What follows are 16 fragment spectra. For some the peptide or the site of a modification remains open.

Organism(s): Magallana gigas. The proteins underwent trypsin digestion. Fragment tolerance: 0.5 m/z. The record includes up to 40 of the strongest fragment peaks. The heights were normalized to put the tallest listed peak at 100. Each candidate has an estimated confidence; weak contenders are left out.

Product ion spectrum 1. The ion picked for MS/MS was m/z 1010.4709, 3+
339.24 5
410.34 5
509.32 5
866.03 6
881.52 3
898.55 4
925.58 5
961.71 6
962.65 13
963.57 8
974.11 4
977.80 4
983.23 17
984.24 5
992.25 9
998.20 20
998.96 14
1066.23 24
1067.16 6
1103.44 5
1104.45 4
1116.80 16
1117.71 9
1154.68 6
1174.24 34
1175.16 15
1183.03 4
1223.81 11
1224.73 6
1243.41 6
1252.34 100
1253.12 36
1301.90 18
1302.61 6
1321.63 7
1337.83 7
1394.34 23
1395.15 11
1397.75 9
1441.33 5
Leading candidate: QINAVGVDTPSTDYGM[+15.9949]SSTYPC[+57.0215]HTLLGK as its M+1 isotope
Probability: 90%
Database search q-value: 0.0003
Peaks accounted for: 339.24 [b(3)-17], 410.34 [b(4)-17], 509.32 [b(5)-17], 866.03 [y(15)^2], 881.52 [b(9)-17], 898.55 [b(9)], 925.58 [y(8)], 974.11 [y(17)^2], 1066.23 [y(19)^2], 1116.80 [y(20)^2], 1174.24 [y(21)^2], 1223.81 [y(22)^2], 1252.34 [y(23)^2], 1301.90 [y(24)^2], 1394.34 [y(26)^2]

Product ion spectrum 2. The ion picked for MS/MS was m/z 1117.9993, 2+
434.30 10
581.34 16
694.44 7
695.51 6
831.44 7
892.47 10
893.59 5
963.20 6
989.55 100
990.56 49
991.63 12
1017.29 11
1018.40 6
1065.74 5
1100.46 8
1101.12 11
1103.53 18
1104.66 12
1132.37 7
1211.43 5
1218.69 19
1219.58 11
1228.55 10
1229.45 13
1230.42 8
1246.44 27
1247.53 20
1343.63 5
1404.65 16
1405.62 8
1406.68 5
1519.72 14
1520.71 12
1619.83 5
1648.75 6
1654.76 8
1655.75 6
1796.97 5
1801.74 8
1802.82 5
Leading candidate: YFEFEN[+0.9840]GEDNPPTLFTWK
Probability: 98%
Mass error: -0.2 ppm
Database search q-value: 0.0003
Peaks accounted for: 434.30 [y(3)], 581.34 [y(4)], 694.44 [y(5)], 831.44 [b(6)], 892.47 [y(7)], 893.59 [y(7) 13C], 963.20 [y(16)^2], 989.55 [y(8)], 990.56 [y(8) 13C], 1017.29 [b(8)], 1018.40 [b(8) 13C], 1103.53 [y(9)], 1104.66 [y(9) 13C], 1132.37 [b(9)], 1218.69 [y(10)], 1219.58 [y(10) 13C], 1228.55 [b(10)-18], 1229.45 [b(10)-17], 1230.42 [b(10)-17 13C], 1246.44 [b(10)], 1247.53 [b(10) 13C], 1343.63 [b(11)], 1404.65 [y(12)], 1405.62 [y(12) 13C], 1519.72 [y(13)], 1520.71 [y(13) 13C], 1648.75 [y(14)], 1654.76 [b(14)], 1655.75 [b(14) 13C], 1801.74 [b(15)], 1802.82 [b(15) 13C]

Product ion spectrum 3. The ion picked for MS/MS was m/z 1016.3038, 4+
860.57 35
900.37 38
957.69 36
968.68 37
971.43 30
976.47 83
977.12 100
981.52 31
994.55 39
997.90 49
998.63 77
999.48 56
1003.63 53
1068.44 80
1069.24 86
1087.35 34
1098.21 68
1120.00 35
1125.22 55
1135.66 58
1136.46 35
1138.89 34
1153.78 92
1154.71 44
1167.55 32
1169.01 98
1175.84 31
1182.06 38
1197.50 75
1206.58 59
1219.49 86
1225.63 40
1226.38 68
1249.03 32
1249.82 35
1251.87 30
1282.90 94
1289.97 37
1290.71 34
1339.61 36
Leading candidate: NTTQLVLTQAEIAVEGSGLLAPQTIDISSPIKPGDEVKK as its M+1 isotope
Probability: 75%
Runners-up: other 25%
Peaks accounted for: 900.37 [y(8)], 1068.44 [y(20)^2], 1125.22 [y(21)^2], 1153.78 [y(22)^2], 1197.50 [y(11)], 1225.63 [y(24)^2], 1339.61 [y(26)^2]

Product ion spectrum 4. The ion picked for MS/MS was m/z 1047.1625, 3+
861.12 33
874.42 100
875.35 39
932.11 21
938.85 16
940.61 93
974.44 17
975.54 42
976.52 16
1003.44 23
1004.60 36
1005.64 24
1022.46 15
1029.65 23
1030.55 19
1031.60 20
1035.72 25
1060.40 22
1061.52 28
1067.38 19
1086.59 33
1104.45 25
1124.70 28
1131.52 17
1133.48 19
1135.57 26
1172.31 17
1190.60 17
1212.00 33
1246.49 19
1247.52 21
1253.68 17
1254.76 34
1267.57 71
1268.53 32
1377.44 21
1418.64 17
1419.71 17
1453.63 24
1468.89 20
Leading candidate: SKGVSSIAC[+57.0215]ISVNDPFVMDAWGENQGANGK as its M+1 isotope
Probability: 85%
Runners-up: other 15%
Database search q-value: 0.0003
Peaks accounted for: 861.12 [y(16)^2], 874.42 [y(9)], 875.35 [y(9) 13C], 975.54 [y(18)^2], 1003.44 [b(10)], 1004.60 [b(19)^2], 1060.40 [y(10)], 1131.52 [y(11)], 1133.48 [b(21)^2], 1246.49 [y(12)], 1377.44 [y(13)], 1418.64 [b(14)], 1419.71 [b(14) 13C]

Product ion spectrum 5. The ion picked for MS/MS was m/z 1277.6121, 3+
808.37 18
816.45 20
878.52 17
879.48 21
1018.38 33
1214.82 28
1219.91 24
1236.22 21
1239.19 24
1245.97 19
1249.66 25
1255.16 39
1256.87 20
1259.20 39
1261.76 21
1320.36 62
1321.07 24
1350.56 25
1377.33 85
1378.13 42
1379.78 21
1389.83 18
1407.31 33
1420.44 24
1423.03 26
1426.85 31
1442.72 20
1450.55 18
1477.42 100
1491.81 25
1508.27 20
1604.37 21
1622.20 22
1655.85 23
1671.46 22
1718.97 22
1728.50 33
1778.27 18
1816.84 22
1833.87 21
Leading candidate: N[+0.9840]IFASSGSLTVNPDGSVHILAEEAC[+57.0215]ELSDLDVNEAR
Probability: 55%
Runners-up: NIFASSGSLTVNPDGSVHILAEEAC[+57.0215]ELSDLDVNEAR as its M+1 isotope 25%; NIFASSGSLTVN[+0.9840]PDGSVHILAEEAC[+57.0215]ELSDLDVNEAR 10%
A deamidated peptide is hard to tell from a heavier isotope of the unmodified one.
Peaks accounted for under the best match: 816.45 [y(7)], 878.52 [b(9)], 1018.38 [y(9)], 1239.19 [y(35)^3], 1320.36 [y(24)^2], 1350.56 [b(26)^2], 1377.33 [y(25)^2], 1407.31 [b(27)^2], 1420.44 [y(12)], 1426.85 [y(26)^2], 1450.55 [b(28)^2], 1477.42 [y(27)^2], 1491.81 [y(13)], 1508.27 [b(29)^2], 1622.20 [b(31)^2], 1728.50 [y(33)^2]

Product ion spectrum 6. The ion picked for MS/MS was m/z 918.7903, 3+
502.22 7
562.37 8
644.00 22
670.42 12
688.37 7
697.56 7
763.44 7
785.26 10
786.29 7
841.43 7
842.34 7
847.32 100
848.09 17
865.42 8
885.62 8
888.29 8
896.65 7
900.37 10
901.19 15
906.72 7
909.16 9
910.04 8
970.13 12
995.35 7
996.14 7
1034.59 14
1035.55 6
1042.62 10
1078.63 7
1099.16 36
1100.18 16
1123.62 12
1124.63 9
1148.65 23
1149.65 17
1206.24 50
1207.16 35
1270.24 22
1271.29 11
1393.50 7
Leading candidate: TLKDVEENFMMEYPLKDAPVQQK as its M+1 isotope
Probability: 99%
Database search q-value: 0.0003
Peaks accounted for: 502.22 [y(4)], 562.37 [y(10)^2], 644.00 [y(11)^2], 670.42 [y(6)], 785.26 [y(7)], 847.32 [y(21)^3], 970.13 [y(16)^2], 1034.59 [y(17)^2], 1042.62 [b(17)^2], 1099.16 [y(18)^2], 1123.62 [y(10)], 1124.63 [y(10) 13C], 1148.65 [y(19)^2], 1206.24 [y(20)^2], 1270.24 [y(21)^2]

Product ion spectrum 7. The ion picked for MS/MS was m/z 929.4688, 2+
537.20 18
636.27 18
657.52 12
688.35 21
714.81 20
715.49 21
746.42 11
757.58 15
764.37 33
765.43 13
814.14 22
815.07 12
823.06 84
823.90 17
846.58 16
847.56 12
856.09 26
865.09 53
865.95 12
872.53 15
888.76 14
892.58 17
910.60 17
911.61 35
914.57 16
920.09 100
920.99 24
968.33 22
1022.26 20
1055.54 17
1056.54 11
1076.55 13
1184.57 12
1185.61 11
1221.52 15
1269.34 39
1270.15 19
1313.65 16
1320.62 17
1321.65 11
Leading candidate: IVTDDEEYKKVNFEK as its M+1 isotope
Probability: 99%
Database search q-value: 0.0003
Peaks accounted for: 537.20 [y(4)], 636.27 [y(5)], 657.52 [y(10)^2], 714.81 [y(11)^2], 746.42 [y(6)-18], 764.37 [y(6)], 765.43 [y(6) 13C], 823.06 [y(13)^2], 872.53 [y(14)^2], 892.58 [y(7)], 920.09 [parent-18^2], 1055.54 [y(8)], 1056.54 [y(8) 13C], 1184.57 [y(9)], 1185.61 [y(9) 13C], 1221.52 [b(10)], 1313.65 [y(10)], 1320.62 [b(11)], 1321.65 [b(11) 13C]

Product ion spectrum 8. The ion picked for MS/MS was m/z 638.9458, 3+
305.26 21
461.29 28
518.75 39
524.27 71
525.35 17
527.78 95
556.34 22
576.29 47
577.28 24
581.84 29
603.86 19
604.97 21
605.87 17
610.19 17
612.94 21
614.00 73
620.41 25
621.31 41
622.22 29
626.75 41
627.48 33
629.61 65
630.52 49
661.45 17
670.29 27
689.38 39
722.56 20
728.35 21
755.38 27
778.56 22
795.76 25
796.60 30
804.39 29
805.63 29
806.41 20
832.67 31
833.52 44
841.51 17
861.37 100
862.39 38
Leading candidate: SYKDSDGN[+0.9840]GEGDLDGVASK
Probability: 95%
Mass error: +1.5 ppm
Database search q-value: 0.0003
Peaks accounted for: 305.26 [y(3)], 461.29 [y(5)], 524.27 [y(11)^2], 527.78 [b(10)^2], 556.34 [b(11)^2], 576.29 [y(6)], 581.84 [y(12)^2], 610.19 [y(13)^2 or y(18)^3], 614.00 [b(12)^2], 661.45 [b(13)-18^2], 670.29 [b(13)^2], 689.38 [y(7)], 804.39 [y(8)], 832.67 [y(17)^2 or b(17)-18^2], 841.51 [b(17)^2], 861.37 [y(9)], 862.39 [y(9) 13C]

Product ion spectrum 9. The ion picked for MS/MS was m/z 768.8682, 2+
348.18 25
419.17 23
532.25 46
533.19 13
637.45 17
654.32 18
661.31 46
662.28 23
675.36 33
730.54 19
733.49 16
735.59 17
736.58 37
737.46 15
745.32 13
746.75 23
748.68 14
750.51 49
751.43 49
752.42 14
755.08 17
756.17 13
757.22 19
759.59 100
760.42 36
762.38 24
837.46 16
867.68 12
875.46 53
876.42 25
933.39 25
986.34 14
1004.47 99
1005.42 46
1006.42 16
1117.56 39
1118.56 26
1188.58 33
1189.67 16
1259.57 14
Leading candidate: M[+15.9949]EAAIELTEEQQK as its M+1 isotope
Probability: 99%
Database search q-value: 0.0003
Peaks accounted for: 348.18 [b(3)], 419.17 [b(4)], 532.25 [y(4) or b(5)], 661.31 [y(5) or b(6)], 745.32 [y(6)-17], 759.59 [parent-18^2], 762.38 [y(6)], 875.46 [y(7)], 876.42 [y(7) 13C], 1004.47 [y(8)], 1005.42 [y(8) 13C], 1117.56 [y(9)], 1118.56 [y(9) 13C], 1188.58 [y(10)], 1189.67 [y(10) 13C], 1259.57 [y(11)]

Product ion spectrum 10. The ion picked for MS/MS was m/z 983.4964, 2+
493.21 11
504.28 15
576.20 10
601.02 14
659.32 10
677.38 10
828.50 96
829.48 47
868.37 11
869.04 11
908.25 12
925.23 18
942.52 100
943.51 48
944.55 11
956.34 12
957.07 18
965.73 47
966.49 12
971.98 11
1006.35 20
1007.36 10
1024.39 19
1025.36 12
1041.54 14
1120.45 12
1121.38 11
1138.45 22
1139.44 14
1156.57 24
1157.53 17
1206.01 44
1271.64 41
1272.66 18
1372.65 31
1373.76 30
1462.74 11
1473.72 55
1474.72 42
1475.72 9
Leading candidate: ETYVTTDN[+0.9840]VNPNLMLLK
Probability: 99%
Mass error: +0.9 ppm
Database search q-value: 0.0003
Peaks accounted for: 493.21 [b(4)], 504.28 [y(4)], 576.20 [b(5)-18], 677.38 [b(6)-18], 828.50 [y(7)], 829.48 [y(7) 13C], 868.37 [y(15)^2], 908.25 [b(8)-17], 925.23 [b(8)], 942.52 [y(8)], 943.51 [y(8) 13C], 1006.35 [b(9)-18], 1024.39 [b(9)], 1025.36 [b(9) 13C], 1041.54 [y(9)], 1120.45 [b(10)-18], 1138.45 [b(10)], 1139.44 [b(10) 13C], 1156.57 [y(10)], 1157.53 [y(10) 13C], 1271.64 [y(11)], 1272.66 [y(11) 13C], 1372.65 [y(12)], 1373.76 [y(12) 13C], 1462.74 [b(13)], 1473.72 [y(13)], 1474.72 [y(13) 13C]

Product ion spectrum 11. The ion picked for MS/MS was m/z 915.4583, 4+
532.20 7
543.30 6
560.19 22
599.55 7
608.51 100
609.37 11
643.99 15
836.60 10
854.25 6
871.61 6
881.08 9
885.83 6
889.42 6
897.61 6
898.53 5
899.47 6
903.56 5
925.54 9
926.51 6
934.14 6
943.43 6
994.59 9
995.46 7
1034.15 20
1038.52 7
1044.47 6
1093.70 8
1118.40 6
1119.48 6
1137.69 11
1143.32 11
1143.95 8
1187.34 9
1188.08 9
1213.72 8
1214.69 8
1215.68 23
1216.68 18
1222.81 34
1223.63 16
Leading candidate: LFDAIPSPYDNQIQAENANN[+0.9840]GVAPPDLSYVVLGR
Probability: 55%
Runners-up: LFDAIPSPYDNQIQAENAN[+0.9840]NGVAPPDLSYVVLGR 10%; LFDAIPSPYDNQIQAEN[+0.9840]ANNGVAPPDLSYVVLGR 5%; other 30%
The doubt is over which residue is modified.
Peaks accounted for under the best match: 543.30 [y(5)], 608.51 [y(11)^2], 643.99 [y(12)^2], 836.60 [y(16)^2], 889.42 [y(8)-17], 994.59 [b(18)^2], 1137.69 [b(21)^2], 1187.34 [b(22)^2], 1215.68 [y(11)], 1216.68 [y(11) 13C], 1222.81 [b(23)^2]

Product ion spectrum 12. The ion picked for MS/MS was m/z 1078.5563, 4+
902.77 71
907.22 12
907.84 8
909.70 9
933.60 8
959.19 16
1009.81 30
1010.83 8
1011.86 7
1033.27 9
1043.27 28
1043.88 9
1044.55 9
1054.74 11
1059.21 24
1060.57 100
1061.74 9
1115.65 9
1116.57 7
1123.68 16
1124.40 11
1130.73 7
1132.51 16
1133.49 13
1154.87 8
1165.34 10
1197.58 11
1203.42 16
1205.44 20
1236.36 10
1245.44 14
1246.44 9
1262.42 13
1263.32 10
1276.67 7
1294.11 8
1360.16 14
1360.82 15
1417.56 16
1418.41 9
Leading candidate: VNIYDVNDQAPTFNPVNYEVTIPEDIPNKTPLPNLSLR as its M+1 isotope
Probability: 80%
Runners-up: other 20%
Peaks accounted for: 902.77 [y(16)^2], 909.70 [y(8)], 933.60 [b(8)], 959.19 [y(17)^2], 1009.81 [y(18)^2], 1044.55 [b(9)-17], 1059.21 [y(19)^2], 1060.57 [y(28)^3], 1123.68 [y(20)^2], 1132.51 [b(10)], 1133.49 [b(10) 13C], 1197.58 [b(21)^2], 1205.44 [y(21)^2], 1262.42 [y(22)^2], 1360.16 [y(24)^2], 1417.56 [y(25)^2]

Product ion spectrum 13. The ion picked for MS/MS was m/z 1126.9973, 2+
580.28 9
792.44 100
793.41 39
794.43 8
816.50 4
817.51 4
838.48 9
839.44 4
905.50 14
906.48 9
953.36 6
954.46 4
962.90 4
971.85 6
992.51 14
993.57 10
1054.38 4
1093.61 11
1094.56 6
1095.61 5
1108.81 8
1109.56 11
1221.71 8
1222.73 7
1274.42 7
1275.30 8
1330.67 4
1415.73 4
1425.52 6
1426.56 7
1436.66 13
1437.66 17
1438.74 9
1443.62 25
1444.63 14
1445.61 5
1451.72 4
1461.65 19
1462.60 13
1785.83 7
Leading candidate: FYSSN[+0.9840]SDTEQTSLPDYIER
Probability: 80%
Runners-up: other 20%
Peaks accounted for: 580.28 [y(4)], 792.44 [y(6)], 793.41 [y(6) 13C], 905.50 [y(7)], 906.48 [y(7) 13C], 971.85 [y(17)^2], 992.51 [y(8)], 993.57 [y(8) 13C], 1093.61 [y(9)], 1094.56 [y(9) 13C], 1221.71 [y(10)], 1222.73 [y(10) 13C], 1330.67 [b(12)-18], 1443.62 [b(13)-18], 1451.72 [y(12)], 1461.65 [b(13)], 1462.60 [b(13) 13C]

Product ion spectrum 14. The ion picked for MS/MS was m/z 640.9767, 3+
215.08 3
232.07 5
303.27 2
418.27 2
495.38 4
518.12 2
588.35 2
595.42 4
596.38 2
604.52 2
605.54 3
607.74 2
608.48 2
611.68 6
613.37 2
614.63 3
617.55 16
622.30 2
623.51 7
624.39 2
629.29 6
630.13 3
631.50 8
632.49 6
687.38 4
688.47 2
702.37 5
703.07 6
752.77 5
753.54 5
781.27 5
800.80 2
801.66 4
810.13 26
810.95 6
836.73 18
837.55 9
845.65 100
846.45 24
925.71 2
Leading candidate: AC[+57.0215]ANTITAEC[+71.0371]KPGDTIGK
Probability: 75%
Runners-up: other 25%
Peaks accounted for: 232.07 [b(2)], 495.38 [y(9)^2], 595.42 [y(11)^2], 617.55 [y(17)^3 or b(11)^2], 687.38 [y(7)], 688.47 [y(7) 13C], 702.37 [y(13)^2], 810.13 [y(15)^2], 836.73 [y(16)-18^2], 845.65 [y(16)^2]

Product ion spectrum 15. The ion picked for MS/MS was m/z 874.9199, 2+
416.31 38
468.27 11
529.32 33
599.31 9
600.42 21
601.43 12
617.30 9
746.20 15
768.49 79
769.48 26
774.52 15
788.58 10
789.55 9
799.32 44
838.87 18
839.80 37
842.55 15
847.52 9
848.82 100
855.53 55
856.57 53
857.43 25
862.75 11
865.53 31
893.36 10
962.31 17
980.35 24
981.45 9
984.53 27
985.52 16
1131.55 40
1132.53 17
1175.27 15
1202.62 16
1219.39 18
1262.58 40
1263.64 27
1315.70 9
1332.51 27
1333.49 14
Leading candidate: EAADVMM[+15.9949]ESPAAIQLR as its M+1 isotope
Probability: 99%
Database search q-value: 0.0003
Peaks accounted for: 416.31 [y(3)], 468.27 [b(5)-18], 529.32 [y(4)], 599.31 [b(6)-18], 600.42 [y(5)], 617.30 [b(6)], 746.20 [b(7)-18], 768.49 [y(7)], 769.48 [y(7) 13C], 774.52 [y(14)^2], 855.53 [y(8)], 865.53 [parent-18^2], 893.36 [b(8)], 962.31 [b(9)-18], 980.35 [b(9)], 981.45 [b(9) 13C], 984.53 [y(9)], 985.52 [y(9) 13C], 1131.55 [y(10)], 1132.53 [y(10) 13C], 1219.39 [b(12)], 1262.58 [y(11)], 1263.64 [y(11) 13C], 1332.51 [b(13)], 1333.49 [b(13) 13C]

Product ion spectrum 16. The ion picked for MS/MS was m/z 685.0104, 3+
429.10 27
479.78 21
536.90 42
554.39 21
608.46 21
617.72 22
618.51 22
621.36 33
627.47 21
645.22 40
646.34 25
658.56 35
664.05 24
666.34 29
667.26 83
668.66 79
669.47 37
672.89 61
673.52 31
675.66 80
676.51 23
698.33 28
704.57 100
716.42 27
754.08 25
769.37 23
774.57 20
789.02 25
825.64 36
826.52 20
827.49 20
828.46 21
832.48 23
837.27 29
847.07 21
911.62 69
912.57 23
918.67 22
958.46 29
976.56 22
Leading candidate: SESIEVATYNPSSGLQLEK as its M+1 isotope
Probability: 90%
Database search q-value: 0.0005
Peaks accounted for: 479.78 [y(9)^2], 536.90 [y(10)^2], 618.51 [y(11)^2], 645.22 [b(6)], 668.66 [y(12)^2], 698.33 [b(7)-18], 704.57 [y(13)^2], 716.42 [b(7)], 754.08 [y(14)^2], 774.57 [y(7)], 832.48 [b(16)^2], 918.67 [y(17)^2], 958.46 [y(9)]